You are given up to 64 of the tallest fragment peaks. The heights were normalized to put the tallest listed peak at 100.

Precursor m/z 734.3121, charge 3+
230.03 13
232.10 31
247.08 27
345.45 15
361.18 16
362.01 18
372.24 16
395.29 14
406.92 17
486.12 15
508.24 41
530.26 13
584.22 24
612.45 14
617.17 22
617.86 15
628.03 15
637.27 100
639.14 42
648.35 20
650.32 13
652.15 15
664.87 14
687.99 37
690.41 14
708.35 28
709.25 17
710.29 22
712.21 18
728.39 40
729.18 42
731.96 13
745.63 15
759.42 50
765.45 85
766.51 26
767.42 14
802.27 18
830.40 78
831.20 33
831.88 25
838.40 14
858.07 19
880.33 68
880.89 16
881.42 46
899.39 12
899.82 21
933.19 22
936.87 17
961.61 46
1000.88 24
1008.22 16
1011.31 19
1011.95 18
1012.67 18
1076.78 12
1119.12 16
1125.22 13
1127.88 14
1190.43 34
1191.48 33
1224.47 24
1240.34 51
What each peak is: 232.10 -> y2+, 395.29 -> y3+, 508.24 -> y4+, 637.27 -> y5+, 708.35 -> y6+, 765.45 -> y7+, 880.33 -> y8+, 1011.31 -> y9+, 1240.34 -> y11+, 530.26 -> b4+, 759.42 -> b7+, 830.40 -> b8+, 961.61 -> b9+, 1190.43 -> b11+, 690.41 -> y6-H2O+, 584.22 -> b5-NH3+, 838.40 -> b16-H2O++, 728.39 -> p-H2O+++, 709.25 -> y6+ 13C, 766.51 -> y7+ 13C, 831.20 -> b8+ 13C
Sequence: EREDASAAMDNMDGAELYGR, almost certain, 99%
PTMs: none; Explained intensity: 49%; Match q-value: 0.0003; From protein: (thale cress) hypothetical protein (At1g13690, A0A178WKP3); Residues: 63-82; Measured neutral mass: 2199.914 Da; Termini: one end was not made by the enzyme; Order taken from the database: E1-D4, A5-A7, D10-N11, G19-R20

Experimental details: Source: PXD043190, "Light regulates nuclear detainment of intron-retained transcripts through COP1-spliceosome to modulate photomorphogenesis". The material is from Arabidopsis thaliana. The sample: genotype: DCS5 overexpression (YFP tag); treatment: immunoprecipitation bait DCS5 (YFP tag). enzyme=trypsin. Which instrument and fragmentation? Orbitrap Fusion and HCD. The fragment scans are low resolution (about ±0.5 m/z).